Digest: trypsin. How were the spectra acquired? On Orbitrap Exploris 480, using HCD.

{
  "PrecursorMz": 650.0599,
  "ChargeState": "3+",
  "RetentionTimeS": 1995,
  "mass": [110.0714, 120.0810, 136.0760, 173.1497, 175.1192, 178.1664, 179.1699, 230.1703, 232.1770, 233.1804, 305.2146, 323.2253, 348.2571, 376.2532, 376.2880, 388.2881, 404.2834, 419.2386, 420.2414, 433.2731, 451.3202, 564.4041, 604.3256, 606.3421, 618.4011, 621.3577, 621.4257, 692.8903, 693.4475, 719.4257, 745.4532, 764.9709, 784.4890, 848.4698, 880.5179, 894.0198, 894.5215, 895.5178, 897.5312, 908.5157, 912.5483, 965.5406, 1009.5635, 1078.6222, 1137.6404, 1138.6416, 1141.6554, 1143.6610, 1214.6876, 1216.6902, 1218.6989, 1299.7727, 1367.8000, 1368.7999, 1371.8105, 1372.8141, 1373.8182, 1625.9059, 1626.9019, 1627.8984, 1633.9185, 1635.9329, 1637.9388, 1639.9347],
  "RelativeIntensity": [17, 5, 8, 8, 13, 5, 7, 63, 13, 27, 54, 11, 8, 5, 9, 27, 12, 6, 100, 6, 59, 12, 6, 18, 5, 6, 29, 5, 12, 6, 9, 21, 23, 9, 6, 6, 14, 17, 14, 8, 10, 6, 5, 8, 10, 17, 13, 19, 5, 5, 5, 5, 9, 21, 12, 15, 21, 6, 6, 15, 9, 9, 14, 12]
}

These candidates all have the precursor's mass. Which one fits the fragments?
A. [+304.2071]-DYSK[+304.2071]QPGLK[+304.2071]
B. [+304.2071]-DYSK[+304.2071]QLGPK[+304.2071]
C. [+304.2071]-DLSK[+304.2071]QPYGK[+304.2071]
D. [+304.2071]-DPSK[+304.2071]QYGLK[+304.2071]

D
Per candidate, the matched b and y ions number 6 for A, 3 for B, 3 for C and 9 for D.

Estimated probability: 99%
Peak assignments: b1 = 420.2414 | y1 = 451.3202 | tag ion = 305.2146 | y3 = 621.4257 | y4 = 784.4890 | y8^2 = 764.9709 | y5-NH3 = 895.5178 | y2 = 564.4041 | y5 = 912.5483 | int PSK[+304.2071]Q = 745.4532 | int PSK[+304.2071]QY = 908.5157 | imm. Y = 136.0760 | b3 = 604.3256 | int PSK[+304.2071]QYG = 965.5406 | b7^2 = 692.8903